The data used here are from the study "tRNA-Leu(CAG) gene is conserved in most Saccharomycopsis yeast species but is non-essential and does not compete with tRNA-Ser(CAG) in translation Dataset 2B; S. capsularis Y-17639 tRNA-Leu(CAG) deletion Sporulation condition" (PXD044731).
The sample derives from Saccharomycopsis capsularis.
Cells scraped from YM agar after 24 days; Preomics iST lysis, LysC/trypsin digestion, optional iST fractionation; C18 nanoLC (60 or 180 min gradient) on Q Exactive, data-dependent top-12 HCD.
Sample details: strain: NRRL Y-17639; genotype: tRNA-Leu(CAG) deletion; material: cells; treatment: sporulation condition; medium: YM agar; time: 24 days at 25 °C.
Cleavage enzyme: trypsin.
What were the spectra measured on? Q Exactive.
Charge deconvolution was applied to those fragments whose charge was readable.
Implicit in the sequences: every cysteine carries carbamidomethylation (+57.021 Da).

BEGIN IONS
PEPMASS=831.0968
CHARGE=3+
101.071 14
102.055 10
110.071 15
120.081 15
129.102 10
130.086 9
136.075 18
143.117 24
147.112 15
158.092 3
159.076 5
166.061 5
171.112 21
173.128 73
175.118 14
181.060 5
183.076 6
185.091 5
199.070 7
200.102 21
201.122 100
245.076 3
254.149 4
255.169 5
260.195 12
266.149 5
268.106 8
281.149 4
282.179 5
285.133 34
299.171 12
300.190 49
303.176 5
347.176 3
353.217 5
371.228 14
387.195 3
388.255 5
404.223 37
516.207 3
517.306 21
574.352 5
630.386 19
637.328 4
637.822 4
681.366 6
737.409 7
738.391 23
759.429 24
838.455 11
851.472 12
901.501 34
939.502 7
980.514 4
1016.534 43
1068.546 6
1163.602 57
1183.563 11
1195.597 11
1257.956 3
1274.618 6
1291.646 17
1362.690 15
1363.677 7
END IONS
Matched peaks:
y1 +K: 147.112
y2 +L: 260.195
y5 +NSI: 574.352
y6 +Y: 737.409
y7 +T: 838.455
y8 +T: 939.502
y9 +E: 1068.546
y10 +D: 1183.563
b2 +FH: 285.133
b6: 681.366
b7 +G: 738.391
b8 +L: 851.472
b9 +E: 980.514
b12 +SAG: 1195.597
y1-H2O: 129.102
y1-NH3: 130.086
y22-H2O 2+: 1163.602
SVL-H2O internal: 282.179
SVL internal: 300.190
imm E: 102.055
imm H: 110.071
imm F: 120.081
imm Y: 136.075
Putative peptide: FHPSVLGLESAGIDETTYNSILK, near certain, 99%
Mods: none; Precursor error: +1.7 ppm; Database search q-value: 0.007; Source protein: Actin (act1, Q9P3W8); Measured neutral mass: 2490.269 Da; Termini: one end was not made by the enzyme